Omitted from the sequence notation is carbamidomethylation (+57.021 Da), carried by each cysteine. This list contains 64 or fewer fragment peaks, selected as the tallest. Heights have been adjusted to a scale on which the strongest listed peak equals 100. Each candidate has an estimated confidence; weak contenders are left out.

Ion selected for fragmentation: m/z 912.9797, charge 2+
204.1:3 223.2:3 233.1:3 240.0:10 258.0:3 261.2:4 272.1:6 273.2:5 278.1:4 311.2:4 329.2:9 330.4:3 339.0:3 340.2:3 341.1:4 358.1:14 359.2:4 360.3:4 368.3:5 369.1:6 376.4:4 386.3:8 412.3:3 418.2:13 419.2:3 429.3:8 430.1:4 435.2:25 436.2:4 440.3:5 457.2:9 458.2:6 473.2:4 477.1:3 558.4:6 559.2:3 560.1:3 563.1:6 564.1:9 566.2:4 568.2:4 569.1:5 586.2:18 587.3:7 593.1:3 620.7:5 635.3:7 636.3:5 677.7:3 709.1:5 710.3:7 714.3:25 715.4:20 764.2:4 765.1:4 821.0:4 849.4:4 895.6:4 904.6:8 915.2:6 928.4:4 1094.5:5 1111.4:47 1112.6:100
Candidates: {"KGSLAEKPSYETVPYR": "confident, 99%"}
Modified residues: none; Molecular formula: C82H129N21O26; Error: +1.7 ppm; Share of listed intensity explained: 40%; Backbone bonds with an ion: 6 of 15; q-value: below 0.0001; Protein match: AB hydrolase superfamily protein YfhM (yfhM, O31581); Position in protein: 215-230; Neutral mass: 1823.945 Da; Order not fixed by the main ion series: K1-L4, P8-E11, T12-V13, P14-R16
Fragment ions: 435.2 (y3), 635.3 (y5), 1111.4 (y9), 386.3 (b4), 457.2 (b5), 586.2 (b6), 714.3 (b7), 418.2 (y3-NH3), 1094.5 (y9-NH3), 368.3 (b4-H2O), 369.1 (b4-NH3), 440.3 (b5-NH3), 568.2 (b6-H2O), 358.1 (a4), 429.3 (a5), 419.2 (y3-NH3 M+1), 436.2 (y3 M+1), 587.3 (b6 M+1)

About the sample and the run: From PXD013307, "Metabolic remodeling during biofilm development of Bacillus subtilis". The sample was taken from Bacillus subtilis subsp. subtilis NCIB 3610 = ATCC 6051 = DSM 10. Experimental condition: strain: NCIB 3610; material: pellicle biofilm cells; time: 32 h. Digestion: trypsin. Precursor fragmentation: HCD. Fragments were measured at unit resolution, so match them within 0.5 m/z.